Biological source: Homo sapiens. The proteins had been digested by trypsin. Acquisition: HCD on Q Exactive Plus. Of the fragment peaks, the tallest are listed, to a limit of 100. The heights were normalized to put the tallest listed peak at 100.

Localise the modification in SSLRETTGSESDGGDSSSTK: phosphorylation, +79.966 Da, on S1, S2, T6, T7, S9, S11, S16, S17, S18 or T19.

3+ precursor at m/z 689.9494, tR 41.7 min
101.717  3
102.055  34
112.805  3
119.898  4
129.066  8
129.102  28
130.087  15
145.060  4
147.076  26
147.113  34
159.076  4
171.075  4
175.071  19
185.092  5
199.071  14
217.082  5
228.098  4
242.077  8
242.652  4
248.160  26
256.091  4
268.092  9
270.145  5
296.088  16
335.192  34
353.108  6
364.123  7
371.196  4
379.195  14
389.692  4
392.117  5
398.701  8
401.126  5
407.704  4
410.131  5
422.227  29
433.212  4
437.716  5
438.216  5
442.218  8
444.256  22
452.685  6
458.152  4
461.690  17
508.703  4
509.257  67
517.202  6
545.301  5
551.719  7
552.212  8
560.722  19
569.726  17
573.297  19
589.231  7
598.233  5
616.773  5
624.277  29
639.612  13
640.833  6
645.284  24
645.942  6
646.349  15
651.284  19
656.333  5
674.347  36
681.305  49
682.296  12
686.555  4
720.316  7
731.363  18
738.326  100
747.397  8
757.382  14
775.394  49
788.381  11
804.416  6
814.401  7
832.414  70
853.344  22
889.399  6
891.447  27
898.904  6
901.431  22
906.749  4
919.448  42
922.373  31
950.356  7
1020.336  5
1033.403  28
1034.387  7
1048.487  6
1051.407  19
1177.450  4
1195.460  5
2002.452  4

S11 accounts for b9 at 919.448 and b10 at 1048.487, which S9 cannot do. Ion(s) b7 at 775.394, b8 at 832.414 and b9 at 919.448: match for S11, no match for T7. Localization to S11 is in line with b7 at 775.394, b8 at 832.414 and b9 at 919.448; localization to T6 is not. S11 is the site: SSLRETTGSES[+79.9663]DGGDSSSTK.

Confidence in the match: 99%
Ion assignments: 102.055 -> imm. E, 129.102 -> y1-H2O, 130.087 -> y1-NH3, 145.060 -> int GS, 147.076 -> a2, 147.113 -> y1, 159.076 -> int TG, 175.071 -> b2, 199.071 -> int SE-H2O, 217.082 -> int SE, 248.160 -> y2, 270.145 -> b3-H2O, 335.192 -> y3, 379.195 -> b7-H2O 2+, 407.704 -> b8-H2O 2+, 422.227 -> y4, 444.256 -> b4, 461.690 -> y10-H3PO4 2+, 509.257 -> y5, 545.301 -> a5, 569.726 -> y12-H3PO4 2+, 573.297 -> b5, 598.233 -> y13-H3PO4 2+, 616.773 -> b12-H3PO4 2+, 624.277 -> y6, 645.284 -> b13-H3PO4 2+, 646.349 -> a6, 656.333 -> b6-H2O, 674.347 -> b6, 681.305 -> y7, 720.316 -> y8-H2O, 738.326 -> y8, 747.397 -> a7, 757.382 -> b7-H2O, 775.394 -> b7, 804.416 -> a8, 814.401 -> b8-H2O, 832.414 -> b8, 853.344 -> y9, 891.447 -> a9, 901.431 -> b9-H2O, 919.448 -> b9, 922.373 -> y10-H3PO4, 1048.487 -> b10, 1051.407 -> y11-H3PO4, 1195.460 -> y13-H3PO4